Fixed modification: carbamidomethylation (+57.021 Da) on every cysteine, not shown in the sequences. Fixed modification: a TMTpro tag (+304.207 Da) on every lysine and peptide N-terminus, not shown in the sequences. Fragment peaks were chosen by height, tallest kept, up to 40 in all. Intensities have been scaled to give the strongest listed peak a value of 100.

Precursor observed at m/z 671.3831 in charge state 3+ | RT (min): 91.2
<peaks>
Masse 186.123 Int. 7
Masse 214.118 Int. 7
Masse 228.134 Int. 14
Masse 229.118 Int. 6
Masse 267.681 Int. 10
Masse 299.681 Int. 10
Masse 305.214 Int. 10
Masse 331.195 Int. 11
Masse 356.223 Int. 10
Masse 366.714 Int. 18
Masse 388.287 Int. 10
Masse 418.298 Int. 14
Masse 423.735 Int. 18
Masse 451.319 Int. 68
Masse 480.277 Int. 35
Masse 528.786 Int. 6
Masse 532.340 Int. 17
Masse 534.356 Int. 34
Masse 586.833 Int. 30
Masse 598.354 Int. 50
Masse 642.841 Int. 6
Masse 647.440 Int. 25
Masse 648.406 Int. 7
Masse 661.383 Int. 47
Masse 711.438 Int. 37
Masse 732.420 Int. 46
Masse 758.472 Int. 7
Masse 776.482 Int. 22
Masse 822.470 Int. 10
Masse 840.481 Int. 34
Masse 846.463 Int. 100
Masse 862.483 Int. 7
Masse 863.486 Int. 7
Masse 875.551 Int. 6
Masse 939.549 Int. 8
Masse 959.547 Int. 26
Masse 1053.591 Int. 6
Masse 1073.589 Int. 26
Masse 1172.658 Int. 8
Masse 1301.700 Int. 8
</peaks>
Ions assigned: [(451.319, "y1"), (598.354, "y2"), (299.681, "y2++"), (711.438, "y3"), (356.223, "y3++"), (840.481, "y4"), (939.549, "y5"), (1053.591, "y6"), (418.298, "b1"), (532.340, "b2"), (661.383, "b3"), (732.420, "b4"), (846.463, "b5"), (959.547, "b6"), (1073.589, "b7"), (1172.658, "b8"), (1301.700, "b9"), (534.356, "y2-CH4SO"), (267.681, "y2-CH4SO++"), (647.440, "y3-CH4SO"), (776.482, "y4-CH4SO"), (822.470, "y4-H2O"), (875.551, "y5-CH4SO"), (186.123, "int(NV-CO)"), (214.118, "int(NV)"), (228.134, "int(NL)"), (229.118, "int(VE)"), (305.214, "cleaved tag")]
Matches:
#1 LNEANLNVELM(ox)K, 0.99
Cleavages seen: 11 of 11 | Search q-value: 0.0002 | Source protein: N-terminal kinase-like protein (SCYL1, Q96KG9) | Observed mass: 2011.127 Da | Stretches of unproven order: none

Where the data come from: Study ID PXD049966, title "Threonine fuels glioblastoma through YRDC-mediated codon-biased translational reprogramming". Source species: Homo sapiens. The sample: strain: GSC456; material: glioblastoma stem cells; health: glioblastoma; fraction: 04. Digestion enzyme: trypsin. Data were collected with HCD fragmentation on Orbitrap Fusion Lumos.